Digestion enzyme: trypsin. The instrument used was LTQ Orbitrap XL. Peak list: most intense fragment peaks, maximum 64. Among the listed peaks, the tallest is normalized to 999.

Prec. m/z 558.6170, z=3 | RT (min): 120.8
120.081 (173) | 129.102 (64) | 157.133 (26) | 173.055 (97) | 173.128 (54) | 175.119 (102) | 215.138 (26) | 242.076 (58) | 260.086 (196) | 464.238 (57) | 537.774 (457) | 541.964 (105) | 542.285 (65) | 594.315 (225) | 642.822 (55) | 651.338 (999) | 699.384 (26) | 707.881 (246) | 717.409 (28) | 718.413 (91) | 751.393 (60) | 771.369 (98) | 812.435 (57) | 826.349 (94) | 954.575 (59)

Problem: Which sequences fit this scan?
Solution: DGSINLFRPDQNAAR, probability 99%

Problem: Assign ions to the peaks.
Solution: y11²⁺ = 651.338 | y9²⁺ = 537.774 | y12²⁺ = 707.881 | y10²⁺ = 594.315 | b3 = 260.086 | immonium F = 120.081 | y1 = 175.119 | y7 = 771.369 | b2 = 173.055 | y13²⁺ = 751.393 | b3-H2O = 242.076 | y8²⁺ = 464.238 | y11-NH3²⁺ = 642.822